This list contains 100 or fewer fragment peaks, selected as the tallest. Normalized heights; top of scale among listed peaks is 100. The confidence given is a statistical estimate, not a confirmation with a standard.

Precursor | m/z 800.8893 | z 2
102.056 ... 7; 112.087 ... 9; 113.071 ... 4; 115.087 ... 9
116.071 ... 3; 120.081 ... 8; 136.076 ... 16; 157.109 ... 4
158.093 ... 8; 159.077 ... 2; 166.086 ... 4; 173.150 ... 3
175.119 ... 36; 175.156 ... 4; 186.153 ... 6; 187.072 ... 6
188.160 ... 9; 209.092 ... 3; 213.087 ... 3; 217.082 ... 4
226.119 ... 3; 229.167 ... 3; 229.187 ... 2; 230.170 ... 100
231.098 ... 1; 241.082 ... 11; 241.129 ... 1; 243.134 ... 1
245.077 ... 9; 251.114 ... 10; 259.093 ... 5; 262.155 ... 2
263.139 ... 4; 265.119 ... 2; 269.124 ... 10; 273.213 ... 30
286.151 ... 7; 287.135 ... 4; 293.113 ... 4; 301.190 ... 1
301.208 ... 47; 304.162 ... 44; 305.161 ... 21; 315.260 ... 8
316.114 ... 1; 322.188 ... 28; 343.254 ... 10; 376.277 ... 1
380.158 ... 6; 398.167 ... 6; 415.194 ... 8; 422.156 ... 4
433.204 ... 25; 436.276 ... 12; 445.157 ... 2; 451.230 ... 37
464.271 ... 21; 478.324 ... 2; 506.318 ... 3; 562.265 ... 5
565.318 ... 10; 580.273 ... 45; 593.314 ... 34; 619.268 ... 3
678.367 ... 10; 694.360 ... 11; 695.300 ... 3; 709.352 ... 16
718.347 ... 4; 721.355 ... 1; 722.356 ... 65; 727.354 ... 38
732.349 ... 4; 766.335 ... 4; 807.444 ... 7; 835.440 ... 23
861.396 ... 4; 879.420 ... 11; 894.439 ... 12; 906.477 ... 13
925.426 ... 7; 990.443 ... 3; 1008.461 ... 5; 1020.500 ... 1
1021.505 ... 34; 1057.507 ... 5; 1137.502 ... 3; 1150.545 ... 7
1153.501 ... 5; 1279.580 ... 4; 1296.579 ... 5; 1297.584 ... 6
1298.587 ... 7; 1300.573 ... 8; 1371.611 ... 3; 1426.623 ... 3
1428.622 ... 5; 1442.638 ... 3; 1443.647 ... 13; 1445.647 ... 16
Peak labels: y1+ +F at 166.09 | y2+ +R at 322.19 | y3+ +E at 451.23 | y4+ +E at 580.27 | y5+ +D at 695.30 | y6+ +A at 766.34 | y7+ +I at 879.42 | y8+ +E at 1008.46 | y9+ +E at 1137.50 | y10+ +Y at 1300.57 | b1+ +[+229.1629]-A at 301.21 | b2+ +Y at 464.27 | b3+ +E at 593.31 | b4+ +E at 722.36 | b5+ +I at 835.44 | b6+ +A at 906.48 | b7+ +D at 1021.51 | b8+ +E at 1150.55 | b9+ +E at 1279.58 | b10++ +R at 718.35 | y2-NH3+ at 305.16 | y4-H2O+ at 562.27 | a1+ at 273.21 | a2+ at 436.28 | a3+ at 565.32 | a4+ at 694.36 | a5+ at 807.44 | AD-CO internal at 159.08 | AD internal at 187.07 | DE-CO internal at 217.08 | EE-CO internal at 231.10 | EE-H2O internal at 241.08 | EI internal at 243.13 | DE internal at 245.08 | EE internal at 259.09 | YE-CO internal at 265.12 | ER internal at 286.15 | YE internal at 293.11 | ADE internal at 316.11 | EER internal at 415.19 | YEE internal at 422.16 | ADEE internal at 445.16 | E immonium at 102.06 | R-NH3 immonium at 112.09 | F immonium at 120.08 | Y immonium at 136.08 | tag ion at 230.17
Call: [+229.1629]-AYEEIADEERF [almost certain]
Chemical formula: C68[13C]4H106N15[15N]O25
Calculated mass: 1599.7620 Da
Intensity explained: 63%
Cleavages seen: 10 of 10
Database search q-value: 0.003
Protein: Myomesin 2 (Myom2, Q14BI5)
Observed mass: 1599.764 Da
Cleavage: one end was not made by the enzyme
Order not shown by the fragments: none

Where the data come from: Sample from Mus musculus. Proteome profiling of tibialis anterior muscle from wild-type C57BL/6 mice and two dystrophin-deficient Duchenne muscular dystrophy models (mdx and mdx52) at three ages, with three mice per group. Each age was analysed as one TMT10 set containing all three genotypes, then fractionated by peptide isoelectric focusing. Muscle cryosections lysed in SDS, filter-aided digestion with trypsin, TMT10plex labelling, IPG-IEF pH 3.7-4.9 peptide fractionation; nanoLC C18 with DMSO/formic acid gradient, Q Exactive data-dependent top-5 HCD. Experimental condition: strain: C57BL/6 background; material: tibialis anterior muscle; health: mixed: healthy and Duchenne muscular dystrophy models; multiplexed genotypes: wild type, mdx, mdx52 (3 mice each); fraction: IEF fraction 10. Peptides were produced with trypsin as the protease. These are HCD spectra acquired on Q Exactive.